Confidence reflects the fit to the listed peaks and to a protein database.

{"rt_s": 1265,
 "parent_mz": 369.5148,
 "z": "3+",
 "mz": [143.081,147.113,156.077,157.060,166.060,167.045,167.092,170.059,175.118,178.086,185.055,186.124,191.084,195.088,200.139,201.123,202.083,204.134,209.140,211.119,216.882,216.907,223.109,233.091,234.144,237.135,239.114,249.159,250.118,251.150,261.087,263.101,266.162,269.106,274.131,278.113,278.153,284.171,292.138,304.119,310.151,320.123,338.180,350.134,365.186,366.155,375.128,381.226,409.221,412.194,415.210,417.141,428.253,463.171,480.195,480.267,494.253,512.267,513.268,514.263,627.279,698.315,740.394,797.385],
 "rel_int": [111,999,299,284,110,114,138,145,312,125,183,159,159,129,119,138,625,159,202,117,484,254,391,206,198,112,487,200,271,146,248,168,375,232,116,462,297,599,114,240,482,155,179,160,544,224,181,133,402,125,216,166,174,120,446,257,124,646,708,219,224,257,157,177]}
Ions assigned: 147.11 = y1 +K, 278.15 = y2 +M, 365.19 = y3 +S, 627.28 = y5 +FD, 698.32 = y6 +A, 797.39 = y7 +V, 310.15 = b3 +ATH, 409.22 = b4 +V, 292.14 = b3-H2O, 381.23 = a4, 338.18 = int. THV, 350.13 = int. FDS
Best match: ATHVAFDSMK
Reliability: very high
PTMs: none
Calculated monoisotopic mass: 1105.5226 Da
Mass error: -0.1 ppm
Explained intensity: 24%
Bond coverage: 6 of 9
Protein match: 1-acylglycerol-3-phosphate O-acyltransferase 5 (AGPAT5, A0A3S5ZPU2)
Organism: Bos taurus
Observed mass: 1105.523 Da
Order taken from the database: A1-H3, F6-D7

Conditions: Sample from Bos taurus. Recorded for this sample: material: anterior pituitary; time: 21 weeks of age. Proteins were digested with trypsin. Acquired on Q Exactive HF with HCD.